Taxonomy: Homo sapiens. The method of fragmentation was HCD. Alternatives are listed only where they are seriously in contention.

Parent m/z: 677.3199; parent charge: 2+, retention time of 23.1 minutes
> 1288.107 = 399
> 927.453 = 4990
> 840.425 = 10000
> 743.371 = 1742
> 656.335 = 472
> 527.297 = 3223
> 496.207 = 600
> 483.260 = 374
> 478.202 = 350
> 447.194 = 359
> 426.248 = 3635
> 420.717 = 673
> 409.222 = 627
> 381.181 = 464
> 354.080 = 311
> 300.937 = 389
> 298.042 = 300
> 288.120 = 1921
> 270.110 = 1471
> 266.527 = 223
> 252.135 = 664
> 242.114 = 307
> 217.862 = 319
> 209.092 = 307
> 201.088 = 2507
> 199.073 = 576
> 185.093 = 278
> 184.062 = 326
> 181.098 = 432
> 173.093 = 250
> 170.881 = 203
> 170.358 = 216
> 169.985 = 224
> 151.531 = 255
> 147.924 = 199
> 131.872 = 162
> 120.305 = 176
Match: EPAESPSETPGPR, very high
Modifications: none; Precursor mass error: +3.3 ppm; Bond coverage: 6 of 12; Protein match: Opioid growth factor receptor (OGFR, Q9NZT2); Organism: Homo sapiens; Residues the ladder does not order: E1-E4, P10-R13
Explained peaks: AE-CO internal 173.09 | SP internal 185.09 | AE internal 201.09 | b2-H2O 209.09 | PGP internal 252.14 | AES-H2O internal 270.11 | AES internal 288.12 | y4-NH3 409.22 | y8^2+ 420.72 | y4 426.25 | b5-H2O 496.21 | y5 527.30 | y6 656.34 | y7 743.37 | y8 840.43 | y9 927.45